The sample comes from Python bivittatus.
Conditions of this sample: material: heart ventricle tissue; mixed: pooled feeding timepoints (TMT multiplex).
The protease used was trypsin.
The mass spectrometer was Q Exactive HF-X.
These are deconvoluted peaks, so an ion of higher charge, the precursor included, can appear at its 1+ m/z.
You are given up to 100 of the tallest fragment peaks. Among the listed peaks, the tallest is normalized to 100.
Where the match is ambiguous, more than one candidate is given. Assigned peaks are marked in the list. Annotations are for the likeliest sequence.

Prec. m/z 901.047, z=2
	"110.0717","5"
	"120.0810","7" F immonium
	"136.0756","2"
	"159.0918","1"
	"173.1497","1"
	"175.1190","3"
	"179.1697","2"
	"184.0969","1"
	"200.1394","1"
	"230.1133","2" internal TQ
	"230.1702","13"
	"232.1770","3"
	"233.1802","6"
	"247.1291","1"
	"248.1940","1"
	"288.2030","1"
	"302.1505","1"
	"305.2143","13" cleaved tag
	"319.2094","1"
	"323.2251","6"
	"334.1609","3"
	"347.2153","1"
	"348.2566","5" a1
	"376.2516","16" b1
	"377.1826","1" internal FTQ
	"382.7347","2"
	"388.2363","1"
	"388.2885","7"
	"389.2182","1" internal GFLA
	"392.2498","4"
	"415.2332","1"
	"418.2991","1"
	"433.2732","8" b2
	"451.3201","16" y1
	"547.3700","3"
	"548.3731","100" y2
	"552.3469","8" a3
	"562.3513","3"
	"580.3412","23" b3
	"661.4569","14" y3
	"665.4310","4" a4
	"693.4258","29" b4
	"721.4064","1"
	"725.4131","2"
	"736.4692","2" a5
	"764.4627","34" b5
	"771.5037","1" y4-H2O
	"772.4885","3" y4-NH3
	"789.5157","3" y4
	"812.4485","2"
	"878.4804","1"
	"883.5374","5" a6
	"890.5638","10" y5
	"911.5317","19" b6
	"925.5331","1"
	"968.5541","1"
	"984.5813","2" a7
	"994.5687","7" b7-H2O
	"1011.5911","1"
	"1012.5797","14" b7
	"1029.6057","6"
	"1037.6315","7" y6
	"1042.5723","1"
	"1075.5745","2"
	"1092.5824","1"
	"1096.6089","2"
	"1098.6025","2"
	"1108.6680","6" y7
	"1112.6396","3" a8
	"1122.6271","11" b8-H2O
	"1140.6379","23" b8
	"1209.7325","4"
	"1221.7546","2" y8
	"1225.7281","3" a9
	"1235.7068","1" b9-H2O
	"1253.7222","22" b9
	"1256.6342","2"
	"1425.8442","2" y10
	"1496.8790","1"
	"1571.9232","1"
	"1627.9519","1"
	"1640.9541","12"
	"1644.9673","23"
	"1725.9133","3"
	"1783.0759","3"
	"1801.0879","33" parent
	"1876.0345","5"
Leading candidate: (tmtpro)-AGFLAFTQLPK(tmtpro) [99%]
Modifications: a TMTpro tag on the N-terminus and a TMTpro tag on K11; Monoisotopic mass: 1800.0795 Da; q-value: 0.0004; From protein: DnaJ homolog subfamily C member 13 (DNAJC13, A0A9F5IX08); Protein positions: 440-450; Measured neutral mass: 1800.079 Da